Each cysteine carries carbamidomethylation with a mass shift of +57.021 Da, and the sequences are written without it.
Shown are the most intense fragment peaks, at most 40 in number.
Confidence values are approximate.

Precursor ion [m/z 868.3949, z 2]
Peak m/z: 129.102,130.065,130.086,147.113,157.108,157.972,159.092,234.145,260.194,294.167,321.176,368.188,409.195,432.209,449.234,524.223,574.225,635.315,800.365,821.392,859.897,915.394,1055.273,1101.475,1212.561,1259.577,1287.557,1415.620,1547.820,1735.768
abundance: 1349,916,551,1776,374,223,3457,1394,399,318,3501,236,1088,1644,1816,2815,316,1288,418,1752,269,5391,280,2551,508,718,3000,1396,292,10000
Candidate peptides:
1. RHDDYIDWWQSSK (99%)
Mods: none
Calculated monoisotopic mass: 1734.7750 Da
Cleavages seen: 10 of 12
Protein: TFIIB-type domain-containing protein (NVIE_012790, A0A060HFY1)
Location: 53-65
Neutral mass: 1734.775 Da
Peak assignments: 915.394 is b7 | 321.176 is y3 | 159.092 is imm(W) | 1287.557 is b9 | 524.223 is b4 | 1101.475 is b8 | 449.234 is y4 | 147.113 is y1 | 821.392 is y6 | 432.209 is y4-NH3 | 1415.620 is b10 | 234.145 is y2 | 129.102 is y1-H2O | 635.315 is y5 | 409.195 is b3 | 130.086 is y1-NH3 | 1212.561 is y9 | 800.365 is b6 | 294.167 is b2

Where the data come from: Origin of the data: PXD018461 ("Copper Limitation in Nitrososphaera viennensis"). Source organism: Nitrososphaera viennensis EN76. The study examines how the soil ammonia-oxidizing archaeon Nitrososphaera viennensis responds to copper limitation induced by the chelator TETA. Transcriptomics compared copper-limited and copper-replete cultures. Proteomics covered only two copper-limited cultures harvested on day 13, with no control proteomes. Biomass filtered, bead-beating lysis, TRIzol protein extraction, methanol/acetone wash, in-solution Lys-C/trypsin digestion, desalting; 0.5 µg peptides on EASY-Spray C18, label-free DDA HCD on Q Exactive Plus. Conditions of this sample: strain: EN76; material: cells; treatment: copper limitation (TETA chelator); time: 13 days; extract: TRIzol protein extract. Protease: trypsin. Recorded on Q Exactive Plus. Where isotope peaks gave a fragment's charge, it was converted to its singly charged m/z.